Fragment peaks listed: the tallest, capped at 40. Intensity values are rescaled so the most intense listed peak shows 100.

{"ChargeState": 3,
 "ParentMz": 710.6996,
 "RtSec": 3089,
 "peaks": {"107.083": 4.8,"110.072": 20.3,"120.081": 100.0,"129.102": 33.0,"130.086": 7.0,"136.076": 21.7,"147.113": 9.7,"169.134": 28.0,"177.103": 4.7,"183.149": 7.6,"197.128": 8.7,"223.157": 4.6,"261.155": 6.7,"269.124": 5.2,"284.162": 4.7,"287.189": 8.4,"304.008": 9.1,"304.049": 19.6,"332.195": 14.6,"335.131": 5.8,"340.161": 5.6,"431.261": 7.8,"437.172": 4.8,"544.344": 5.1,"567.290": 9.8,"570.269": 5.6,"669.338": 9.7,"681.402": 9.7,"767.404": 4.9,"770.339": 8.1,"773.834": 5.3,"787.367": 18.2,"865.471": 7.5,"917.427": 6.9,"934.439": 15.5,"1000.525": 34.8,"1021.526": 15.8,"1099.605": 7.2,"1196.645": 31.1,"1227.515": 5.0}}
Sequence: LPNGANYGFPVSTMHIVANK [very high]
Molecular formula: C96H148N26O27S
Calculated mass: 2129.0728 Da
Error: +2.0 ppm
Matched intensity: 79%
Backbone bonds with an ion: 11 of 19
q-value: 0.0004
From protein: Glycine betaine/proline betaine-binding periplasmic protein (proX, P0AFM3)
Taxon: Escherichia coli
Fragment matches:
* 120.081 = imm(F)
* 1000.525 = y(9)
* 129.102 = y(1)-H2O
* 1196.645 = y(11)
* 169.134 = internal PV-CO
* 136.076 = imm(Y)
* 110.072 = imm(H)
* 787.367 = b(8)
* 934.439 = b(9)
* 332.195 = y(3)
* 567.290 = b(6)
* 147.113 = y(1)
* 681.402 = y(6)
* 197.128 = internal PV
* 770.339 = b(8)-NH3
* 431.261 = y(4)
* 183.149 = a(2)
* 1099.605 = y(10)
* 130.086 = y(1)-NH3
* 917.427 = b(9)-NH3
* 261.155 = y(2)
* 340.161 = internal PNGA
* 269.124 = internal PNG
* 544.344 = y(5)
* 284.162 = internal PVS

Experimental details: Sample origin: Escherichia coli. The peptides result from digestion with trypsin. Note that the data were acquired on Q Exactive with HCD fragmentation.